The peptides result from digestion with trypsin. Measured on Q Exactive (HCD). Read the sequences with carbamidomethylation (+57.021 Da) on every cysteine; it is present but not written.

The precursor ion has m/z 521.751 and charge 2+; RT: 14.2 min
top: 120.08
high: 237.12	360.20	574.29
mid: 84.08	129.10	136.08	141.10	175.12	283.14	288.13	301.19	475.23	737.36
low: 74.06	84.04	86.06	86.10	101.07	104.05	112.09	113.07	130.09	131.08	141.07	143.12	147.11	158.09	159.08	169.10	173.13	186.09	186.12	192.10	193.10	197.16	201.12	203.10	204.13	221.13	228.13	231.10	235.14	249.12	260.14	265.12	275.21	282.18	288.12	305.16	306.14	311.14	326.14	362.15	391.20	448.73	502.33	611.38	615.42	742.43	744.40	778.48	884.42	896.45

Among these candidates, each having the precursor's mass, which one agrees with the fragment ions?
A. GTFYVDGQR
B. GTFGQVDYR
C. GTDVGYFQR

A - GTFYVDGQR. Looking at matched b and y ions, we get 8 for A, 5 for B and 3 for C.

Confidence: very high
Identified fragments:
74.06,immonium T
84.04,immonium Q-NH3
101.07,immonium Q
112.09,immonium R-NH3
120.08,immonium F
131.08,a2
136.08,immonium Y
141.07,b2-H2O
158.09,y1-NH3
159.08,b2
175.12,y1
186.09,internal GQ
221.13,internal TF-CO
249.12,internal TF
283.14,internal FY-CO
288.13,b3-H2O
306.14,b3
311.14,internal FY
360.20,y3
475.23,y4
574.29,y5
737.36,y6
884.42,y7